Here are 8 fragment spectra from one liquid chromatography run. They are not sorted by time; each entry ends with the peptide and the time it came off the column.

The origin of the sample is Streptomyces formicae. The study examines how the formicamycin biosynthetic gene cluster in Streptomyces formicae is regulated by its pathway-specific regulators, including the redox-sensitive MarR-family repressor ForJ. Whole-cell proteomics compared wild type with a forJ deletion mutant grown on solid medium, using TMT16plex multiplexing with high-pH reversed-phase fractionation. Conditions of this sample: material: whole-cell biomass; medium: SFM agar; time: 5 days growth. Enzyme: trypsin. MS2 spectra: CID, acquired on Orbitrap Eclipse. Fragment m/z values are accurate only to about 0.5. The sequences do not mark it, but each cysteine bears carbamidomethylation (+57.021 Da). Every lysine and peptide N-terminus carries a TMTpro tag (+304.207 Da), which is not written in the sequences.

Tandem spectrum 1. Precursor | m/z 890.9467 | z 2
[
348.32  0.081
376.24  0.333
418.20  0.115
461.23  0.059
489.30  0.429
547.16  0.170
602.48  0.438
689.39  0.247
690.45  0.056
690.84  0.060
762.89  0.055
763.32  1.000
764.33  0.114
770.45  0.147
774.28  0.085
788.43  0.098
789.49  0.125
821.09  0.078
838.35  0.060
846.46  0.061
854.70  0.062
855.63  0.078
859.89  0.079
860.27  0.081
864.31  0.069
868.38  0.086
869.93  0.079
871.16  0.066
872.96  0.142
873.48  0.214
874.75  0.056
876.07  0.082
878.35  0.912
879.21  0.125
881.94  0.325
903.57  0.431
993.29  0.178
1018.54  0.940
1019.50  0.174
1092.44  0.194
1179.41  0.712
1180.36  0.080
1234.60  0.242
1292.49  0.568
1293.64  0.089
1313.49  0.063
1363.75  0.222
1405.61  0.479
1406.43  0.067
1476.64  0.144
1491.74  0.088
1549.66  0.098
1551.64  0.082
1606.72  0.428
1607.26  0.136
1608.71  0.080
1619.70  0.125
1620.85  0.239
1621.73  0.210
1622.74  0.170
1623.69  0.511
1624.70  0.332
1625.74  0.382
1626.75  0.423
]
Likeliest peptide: ALLSVDDSEEQDR (confidence 99%)
Interpreted peaks:
[
348.32  0.081 a(1)
376.24  0.333 b(1)
418.20  0.115 y(3)
461.23  0.059 a(2)
489.30  0.429 b(2)
547.16  0.170 y(4)
602.48  0.438 b(3)
689.39  0.247 b(4)
690.45  0.056 b(4) iso1
690.84  0.060 none
762.89  0.055 none
763.32  1.000 y(6)
764.33  0.114 y(6) iso1
770.45  0.147 b(5)-H2O
774.28  0.085 none
788.43  0.098 b(5)
789.49  0.125 none
821.09  0.078 none
838.35  0.060 none
846.46  0.061 none
854.70  0.062 none
855.63  0.078 none
859.89  0.079 none
860.27  0.081 y(7)-H2O
864.31  0.069 none
868.38  0.086 none
869.93  0.079 none
871.16  0.066 none
872.96  0.142 none
873.48  0.214 none
874.75  0.056 none
876.07  0.082 none
878.35  0.912 y(7)
879.21  0.125 y(7) iso1
881.94  0.325 p-H2O++
903.57  0.431 b(6)
993.29  0.178 y(8)
1018.54  0.940 b(7)
1019.50  0.174 b(7) iso1
1092.44  0.194 y(9)
1179.41  0.712 y(10)
1180.36  0.080 y(10) iso1
1234.60  0.242 b(9)
1292.49  0.568 y(11)
1293.64  0.089 y(11) iso1
1313.49  0.063 none
1363.75  0.222 b(10)
1405.61  0.479 y(12)
1406.43  0.067 y(12) iso1
1476.64  0.144 none
1491.74  0.088 b(11)
1549.66  0.098 none
1551.64  0.082 none
1606.72  0.428 b(12)
1607.26  0.136 none
1608.71  0.080 none
1619.70  0.125 none
1620.85  0.239 none
1621.73  0.210 none
1622.74  0.170 none
1623.69  0.511 none
1624.70  0.332 none
1625.74  0.382 none
1626.75  0.423 none
]
Retention time: 62.1 min

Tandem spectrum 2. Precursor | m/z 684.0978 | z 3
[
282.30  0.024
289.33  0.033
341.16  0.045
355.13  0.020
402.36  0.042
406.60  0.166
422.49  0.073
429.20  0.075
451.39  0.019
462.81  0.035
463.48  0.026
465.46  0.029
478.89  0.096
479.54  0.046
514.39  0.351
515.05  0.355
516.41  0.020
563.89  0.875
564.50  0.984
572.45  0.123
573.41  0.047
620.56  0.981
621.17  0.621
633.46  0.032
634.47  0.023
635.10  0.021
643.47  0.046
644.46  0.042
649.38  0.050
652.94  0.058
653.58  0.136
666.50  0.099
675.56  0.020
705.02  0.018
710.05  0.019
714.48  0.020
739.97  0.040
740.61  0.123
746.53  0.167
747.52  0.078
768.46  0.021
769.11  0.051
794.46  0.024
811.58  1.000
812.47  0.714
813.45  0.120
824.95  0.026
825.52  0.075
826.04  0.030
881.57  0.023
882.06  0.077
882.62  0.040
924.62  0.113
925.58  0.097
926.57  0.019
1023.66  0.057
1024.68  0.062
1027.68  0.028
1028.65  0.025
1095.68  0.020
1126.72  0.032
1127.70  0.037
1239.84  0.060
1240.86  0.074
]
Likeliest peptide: SLQLPIAVLPAAGILNR (confidence 99%)
Interpreted peaks:
[
282.30  0.024 none
289.33  0.033 y(2)
341.16  0.045 none
355.13  0.020 none
402.36  0.042 y(3)
406.60  0.166 y(8)++
422.49  0.073 none
429.20  0.075 none
451.39  0.019 none
462.81  0.035 y(9)++
463.48  0.026 none
465.46  0.029 none
478.89  0.096 b(6)++
479.54  0.046 none
514.39  0.351 b(7)++
515.05  0.355 none
516.41  0.020 none
563.89  0.875 b(8)++
564.50  0.984 none
572.45  0.123 y(5)
573.41  0.047 y(5) iso1
620.56  0.981 b(9)++
621.17  0.621 none
633.46  0.032 b(3)
634.47  0.023 none
635.10  0.021 none
643.47  0.046 y(6)
644.46  0.042 none
649.38  0.050 none
652.94  0.058 y(13)++
653.58  0.136 none
666.50  0.099 none
675.56  0.020 none
705.02  0.018 none
710.05  0.019 none
714.48  0.020 y(7)
739.97  0.040 b(12)++
740.61  0.123 none
746.53  0.167 b(4)
747.52  0.078 b(4) iso1
768.46  0.021 none
769.11  0.051 none
794.46  0.024 none
811.58  1.000 y(8)
812.47  0.714 none
813.45  0.120 none
824.95  0.026 none
825.52  0.075 none
826.04  0.030 none
881.57  0.023 b(15)++
882.06  0.077 none
882.62  0.040 none
924.62  0.113 y(9)
925.58  0.097 none
926.57  0.019 none
1023.66  0.057 y(10)
1024.68  0.062 none
1027.68  0.028 b(7)
1028.65  0.025 none
1095.68  0.020 none
1126.72  0.032 b(8)
1127.70  0.037 none
1239.84  0.060 b(9)
1240.86  0.074 none
]
Retention time: 104.0 min

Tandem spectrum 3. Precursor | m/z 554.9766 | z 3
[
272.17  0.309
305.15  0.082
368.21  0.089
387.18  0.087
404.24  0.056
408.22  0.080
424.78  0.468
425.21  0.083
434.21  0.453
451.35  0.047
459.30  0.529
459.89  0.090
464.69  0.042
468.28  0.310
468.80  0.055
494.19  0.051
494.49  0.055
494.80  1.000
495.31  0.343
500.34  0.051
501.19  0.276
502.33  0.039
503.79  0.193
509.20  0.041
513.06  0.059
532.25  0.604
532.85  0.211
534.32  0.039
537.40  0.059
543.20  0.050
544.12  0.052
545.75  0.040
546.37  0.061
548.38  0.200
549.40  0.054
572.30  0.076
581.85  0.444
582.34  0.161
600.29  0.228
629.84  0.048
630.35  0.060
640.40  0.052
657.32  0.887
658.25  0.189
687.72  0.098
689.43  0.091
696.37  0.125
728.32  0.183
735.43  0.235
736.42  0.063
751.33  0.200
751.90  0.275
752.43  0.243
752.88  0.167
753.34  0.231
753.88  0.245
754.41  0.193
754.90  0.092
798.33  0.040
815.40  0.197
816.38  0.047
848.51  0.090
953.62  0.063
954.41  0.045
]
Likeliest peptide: APVYISAGVNDPR (confidence 99%)
Interpreted peaks:
[
272.17  0.309 y(2)
305.15  0.082 none
368.21  0.089 none
387.18  0.087 y(3)
404.24  0.056 none
408.22  0.080 y(8)++
424.78  0.468 b(5)++
425.21  0.083 none
434.21  0.453 none
451.35  0.047 none
459.30  0.529 b(6)-H2O++
459.89  0.090 none
464.69  0.042 y(9)++
468.28  0.310 b(6)++
468.80  0.055 none
494.19  0.051 none
494.49  0.055 none
494.80  1.000 b(7)-H2O++
495.31  0.343 none
500.34  0.051 none
501.19  0.276 y(4)
502.33  0.039 y(4) iso1
503.79  0.193 b(7)++
509.20  0.041 none
513.06  0.059 none
532.25  0.604 b(8)++
532.85  0.211 none
534.32  0.039 none
537.40  0.059 none
543.20  0.050 none
544.12  0.052 none
545.75  0.040 none
546.37  0.061 y(10)++
548.38  0.200 none
549.40  0.054 none
572.30  0.076 b(3)
581.85  0.444 b(9)++
582.34  0.161 none
600.29  0.228 y(5)
629.84  0.048 b(10)-H2O++
630.35  0.060 none
640.40  0.052 none
657.32  0.887 y(6)
658.25  0.189 y(6) iso1
687.72  0.098 none
689.43  0.091 none
696.37  0.125 b(11)++
728.32  0.183 y(7)
735.43  0.235 b(4)
736.42  0.063 b(4) iso1
751.33  0.200 none
751.90  0.275 none
752.43  0.243 none
752.88  0.167 none
753.34  0.231 none
753.88  0.245 none
754.41  0.193 none
754.90  0.092 none
798.33  0.040 y(8)-NH3
815.40  0.197 y(8)
816.38  0.047 y(8) iso1
848.51  0.090 b(5)
953.62  0.063 none
954.41  0.045 none
]
Retention time: 62.4 min

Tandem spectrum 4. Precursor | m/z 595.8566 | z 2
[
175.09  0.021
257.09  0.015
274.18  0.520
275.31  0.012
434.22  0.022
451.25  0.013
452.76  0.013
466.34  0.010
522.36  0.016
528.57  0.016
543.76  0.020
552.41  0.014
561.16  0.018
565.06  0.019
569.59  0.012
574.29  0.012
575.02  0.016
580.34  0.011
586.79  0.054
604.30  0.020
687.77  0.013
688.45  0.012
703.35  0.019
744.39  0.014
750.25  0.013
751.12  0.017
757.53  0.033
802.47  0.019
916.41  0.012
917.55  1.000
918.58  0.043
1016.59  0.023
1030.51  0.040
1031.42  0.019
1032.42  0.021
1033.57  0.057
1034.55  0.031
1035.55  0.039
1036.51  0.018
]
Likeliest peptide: EGLVVDVR (confidence 99%)
Interpreted peaks:
[
175.09  0.021 y(1)
257.09  0.015 none
274.18  0.520 y(2)
275.31  0.012 none
434.22  0.022 b(1)
451.25  0.013 none
452.76  0.013 none
466.34  0.010 none
522.36  0.016 none
528.57  0.016 none
543.76  0.020 none
552.41  0.014 none
561.16  0.018 none
565.06  0.019 none
569.59  0.012 none
574.29  0.012 none
575.02  0.016 none
580.34  0.011 none
586.79  0.054 p-H2O++
604.30  0.020 b(3)
687.77  0.013 none
688.45  0.012 none
703.35  0.019 none
744.39  0.014 none
750.25  0.013 none
751.12  0.017 none
757.53  0.033 y(7)
802.47  0.019 b(5)
916.41  0.012 none
917.55  1.000 b(6)
918.58  0.043 b(6) iso1
1016.59  0.023 b(7)
1030.51  0.040 none
1031.42  0.019 none
1032.42  0.021 none
1033.57  0.057 none
1034.55  0.031 none
1035.55  0.039 none
1036.51  0.018 none
]
Retention time: 63.1 min

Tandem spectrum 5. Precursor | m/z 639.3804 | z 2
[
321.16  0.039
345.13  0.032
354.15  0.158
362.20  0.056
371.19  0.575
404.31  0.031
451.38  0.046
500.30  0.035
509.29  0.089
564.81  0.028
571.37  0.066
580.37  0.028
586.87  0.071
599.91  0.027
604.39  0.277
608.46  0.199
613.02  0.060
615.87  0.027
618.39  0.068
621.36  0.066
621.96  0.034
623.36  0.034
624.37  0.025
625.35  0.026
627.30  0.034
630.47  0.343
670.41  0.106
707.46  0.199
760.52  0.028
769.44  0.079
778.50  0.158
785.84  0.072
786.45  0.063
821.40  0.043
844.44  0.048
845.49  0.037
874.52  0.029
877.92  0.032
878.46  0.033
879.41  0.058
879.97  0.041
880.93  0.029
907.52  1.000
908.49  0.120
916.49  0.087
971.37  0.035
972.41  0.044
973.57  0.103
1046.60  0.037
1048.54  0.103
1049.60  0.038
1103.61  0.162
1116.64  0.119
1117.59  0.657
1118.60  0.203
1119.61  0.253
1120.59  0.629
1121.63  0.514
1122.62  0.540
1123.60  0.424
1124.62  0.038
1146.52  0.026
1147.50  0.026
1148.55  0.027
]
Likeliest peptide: GFVVAEPVR (confidence 99%)
Interpreted peaks:
[
321.16  0.039 none
345.13  0.032 none
354.15  0.158 y(3)-NH3
362.20  0.056 b(1)
371.19  0.575 y(3)
404.31  0.031 none
451.38  0.046 none
500.30  0.035 y(4)
509.29  0.089 b(2)
564.81  0.028 none
571.37  0.066 y(5)
580.37  0.028 a(3)
586.87  0.071 none
599.91  0.027 none
604.39  0.277 none
608.46  0.199 b(3)
613.02  0.060 none
615.87  0.027 none
618.39  0.068 none
621.36  0.066 none
621.96  0.034 none
623.36  0.034 none
624.37  0.025 none
625.35  0.026 none
627.30  0.034 none
630.47  0.343 p-H2O++
670.41  0.106 y(6)
707.46  0.199 b(4)
760.52  0.028 b(5)-H2O
769.44  0.079 y(7)
778.50  0.158 b(5)
785.84  0.072 none
786.45  0.063 none
821.40  0.043 none
844.44  0.048 none
845.49  0.037 none
874.52  0.029 none
877.92  0.032 none
878.46  0.033 none
879.41  0.058 none
879.97  0.041 none
880.93  0.029 none
907.52  1.000 b(6)
908.49  0.120 b(6) iso1
916.49  0.087 y(8)
971.37  0.035 none
972.41  0.044 none
973.57  0.103 none
1046.60  0.037 none
1048.54  0.103 none
1049.60  0.038 none
1103.61  0.162 b(8)
1116.64  0.119 none
1117.59  0.657 none
1118.60  0.203 none
1119.61  0.253 none
1120.59  0.629 none
1121.63  0.514 none
1122.62  0.540 none
1123.60  0.424 none
1124.62  0.038 none
1146.52  0.026 none
1147.50  0.026 none
1148.55  0.027 none
]
Retention time: 65.3 min

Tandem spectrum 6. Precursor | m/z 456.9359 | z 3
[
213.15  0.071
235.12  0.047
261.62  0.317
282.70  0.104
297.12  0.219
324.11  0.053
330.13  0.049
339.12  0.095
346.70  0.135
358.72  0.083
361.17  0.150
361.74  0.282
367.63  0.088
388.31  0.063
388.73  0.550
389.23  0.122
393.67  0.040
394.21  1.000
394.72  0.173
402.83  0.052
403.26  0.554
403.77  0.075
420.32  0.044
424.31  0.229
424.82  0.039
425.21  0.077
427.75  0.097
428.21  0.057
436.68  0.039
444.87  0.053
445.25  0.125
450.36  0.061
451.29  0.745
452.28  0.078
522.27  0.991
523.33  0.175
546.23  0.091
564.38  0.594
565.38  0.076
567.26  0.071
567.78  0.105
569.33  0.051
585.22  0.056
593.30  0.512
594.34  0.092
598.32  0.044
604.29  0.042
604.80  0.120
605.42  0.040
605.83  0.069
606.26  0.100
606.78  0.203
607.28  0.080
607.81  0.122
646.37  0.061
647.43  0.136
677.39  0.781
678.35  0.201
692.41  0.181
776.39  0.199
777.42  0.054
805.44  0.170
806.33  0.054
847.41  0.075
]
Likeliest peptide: DGSLVAPHLR (confidence 99%)
Interpreted peaks:
[
213.15  0.071 y(3)++
235.12  0.047 none
261.62  0.317 y(4)++
282.70  0.104 none
297.12  0.219 y(5)++
324.11  0.053 none
330.13  0.049 none
339.12  0.095 none
346.70  0.135 y(6)++
358.72  0.083 none
361.17  0.150 none
361.74  0.282 none
367.63  0.088 none
388.31  0.063 none
388.73  0.550 b(5)++
389.23  0.122 none
393.67  0.040 none
394.21  1.000 none
394.72  0.173 none
402.83  0.052 none
403.26  0.554 y(7)++
403.77  0.075 none
420.32  0.044 b(1)
424.31  0.229 b(6)++
424.82  0.039 none
425.21  0.077 none
427.75  0.097 none
428.21  0.057 none
436.68  0.039 none
444.87  0.053 none
445.25  0.125 none
450.36  0.061 none
451.29  0.745 none
452.28  0.078 none
522.27  0.991 y(4)
523.33  0.175 y(4) iso1
546.23  0.091 b(3)-H2O
564.38  0.594 b(3)
565.38  0.076 b(3) iso1
567.26  0.071 none
567.78  0.105 none
569.33  0.051 none
585.22  0.056 none
593.30  0.512 y(5)
594.34  0.092 y(5) iso1
598.32  0.044 none
604.29  0.042 none
604.80  0.120 none
605.42  0.040 none
605.83  0.069 none
606.26  0.100 none
606.78  0.203 none
607.28  0.080 none
607.81  0.122 none
646.37  0.061 none
647.43  0.136 none
677.39  0.781 b(4)
678.35  0.201 b(4) iso1
692.41  0.181 y(6)
776.39  0.199 b(5)
777.42  0.054 b(5) iso1
805.44  0.170 y(7)
806.33  0.054 y(7) iso1
847.41  0.075 b(6)
]
Retention time: 54.4 min

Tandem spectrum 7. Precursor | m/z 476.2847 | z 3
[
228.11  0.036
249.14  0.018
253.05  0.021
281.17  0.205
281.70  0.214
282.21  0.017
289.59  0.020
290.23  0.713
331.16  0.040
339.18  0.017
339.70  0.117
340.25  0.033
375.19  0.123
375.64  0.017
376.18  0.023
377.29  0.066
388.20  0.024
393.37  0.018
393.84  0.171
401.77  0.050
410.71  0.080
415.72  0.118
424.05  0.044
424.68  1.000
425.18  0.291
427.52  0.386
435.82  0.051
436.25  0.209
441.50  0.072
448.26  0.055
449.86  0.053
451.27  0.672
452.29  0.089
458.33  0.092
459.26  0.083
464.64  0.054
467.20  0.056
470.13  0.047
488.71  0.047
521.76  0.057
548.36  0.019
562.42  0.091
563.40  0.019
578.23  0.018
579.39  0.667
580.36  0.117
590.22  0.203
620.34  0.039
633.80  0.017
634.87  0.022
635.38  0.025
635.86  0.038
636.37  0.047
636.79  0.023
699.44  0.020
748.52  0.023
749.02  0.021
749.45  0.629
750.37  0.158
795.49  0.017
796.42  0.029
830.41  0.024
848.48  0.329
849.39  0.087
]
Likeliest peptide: SLDEVQK (confidence 95%)
Interpreted peaks:
[
228.11  0.036 none
249.14  0.018 none
253.05  0.021 none
281.17  0.205 none
281.70  0.214 none
282.21  0.017 none
289.59  0.020 none
290.23  0.713 y(2)++
331.16  0.040 none
339.18  0.017 none
339.70  0.117 y(3)++
340.25  0.033 none
375.19  0.123 b(4)++
375.64  0.017 none
376.18  0.023 none
377.29  0.066 none
388.20  0.024 none
393.37  0.018 none
393.84  0.171 none
401.77  0.050 none
410.71  0.080 none
415.72  0.118 b(5)-H2O++
424.05  0.044 none
424.68  1.000 b(5)++
425.18  0.291 none
427.52  0.386 none
435.82  0.051 none
436.25  0.209 none
441.50  0.072 none
448.26  0.055 none
449.86  0.053 none
451.27  0.672 y(1)
452.29  0.089 y(1) iso1
458.33  0.092 none
459.26  0.083 none
464.64  0.054 none
467.20  0.056 none
470.13  0.047 none
488.71  0.047 none
521.76  0.057 none
548.36  0.019 none
562.42  0.091 y(2)-NH3
563.40  0.019 y(2)-NH3 iso1
578.23  0.018 none
579.39  0.667 y(2)
580.36  0.117 y(2) iso1
590.22  0.203 none
620.34  0.039 b(3)
633.80  0.017 none
634.87  0.022 none
635.38  0.025 none
635.86  0.038 none
636.37  0.047 none
636.79  0.023 none
699.44  0.020 none
748.52  0.023 none
749.02  0.021 none
749.45  0.629 b(4)
750.37  0.158 b(4) iso1
795.49  0.017 none
796.42  0.029 none
830.41  0.024 none
848.48  0.329 b(5)
849.39  0.087 b(5) iso1
]
Retention time: 55.7 min

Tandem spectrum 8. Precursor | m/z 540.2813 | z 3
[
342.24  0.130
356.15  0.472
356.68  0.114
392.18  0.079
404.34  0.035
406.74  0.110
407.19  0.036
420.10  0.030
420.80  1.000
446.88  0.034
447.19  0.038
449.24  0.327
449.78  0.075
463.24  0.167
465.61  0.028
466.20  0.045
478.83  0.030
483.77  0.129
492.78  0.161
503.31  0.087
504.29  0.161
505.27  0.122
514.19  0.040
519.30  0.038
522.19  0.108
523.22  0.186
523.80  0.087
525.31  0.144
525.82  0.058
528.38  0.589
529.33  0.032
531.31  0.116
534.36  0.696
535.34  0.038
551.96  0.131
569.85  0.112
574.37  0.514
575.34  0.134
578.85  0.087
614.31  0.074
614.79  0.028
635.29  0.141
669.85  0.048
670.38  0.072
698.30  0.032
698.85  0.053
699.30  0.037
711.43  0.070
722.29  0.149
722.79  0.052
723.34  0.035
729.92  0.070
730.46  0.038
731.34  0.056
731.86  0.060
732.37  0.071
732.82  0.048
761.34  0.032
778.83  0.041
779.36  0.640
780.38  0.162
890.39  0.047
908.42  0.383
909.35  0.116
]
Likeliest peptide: VVAHEGSTAACGR (confidence 99%)
Interpreted peaks:
[
342.24  0.130 none
356.15  0.472 b(4)++
356.68  0.114 none
392.18  0.079 y(3)
404.34  0.035 b(1)
406.74  0.110 none
407.19  0.036 none
420.10  0.030 none
420.80  1.000 b(5)++
446.88  0.034 none
447.19  0.038 none
449.24  0.327 b(6)++
449.78  0.075 none
463.24  0.167 y(4)
465.61  0.028 none
466.20  0.045 none
478.83  0.030 none
483.77  0.129 b(7)-H2O++
492.78  0.161 b(7)++
503.31  0.087 b(2)
504.29  0.161 none
505.27  0.122 none
514.19  0.040 none
519.30  0.038 none
522.19  0.108 none
523.22  0.186 y(10)++
523.80  0.087 none
525.31  0.144 none
525.82  0.058 none
528.38  0.589 none
529.33  0.032 none
531.31  0.116 none
534.36  0.696 none
535.34  0.038 none
551.96  0.131 none
569.85  0.112 b(9)-H2O++
574.37  0.514 b(3)
575.34  0.134 b(3) iso1
578.85  0.087 b(9)++
614.31  0.074 b(10)++
614.79  0.028 none
635.29  0.141 y(6)
669.85  0.048 none
670.38  0.072 none
698.30  0.032 none
698.85  0.053 none
699.30  0.037 none
711.43  0.070 b(4)
722.29  0.149 y(7)
722.79  0.052 none
723.34  0.035 none
729.92  0.070 none
730.46  0.038 none
731.34  0.056 none
731.86  0.060 none
732.37  0.071 none
732.82  0.048 none
761.34  0.032 none
778.83  0.041 none
779.36  0.640 y(8)
780.38  0.162 y(8) iso1
890.39  0.047 none
908.42  0.383 y(9)
909.35  0.116 y(9) iso1
]
Retention time: 35.0 min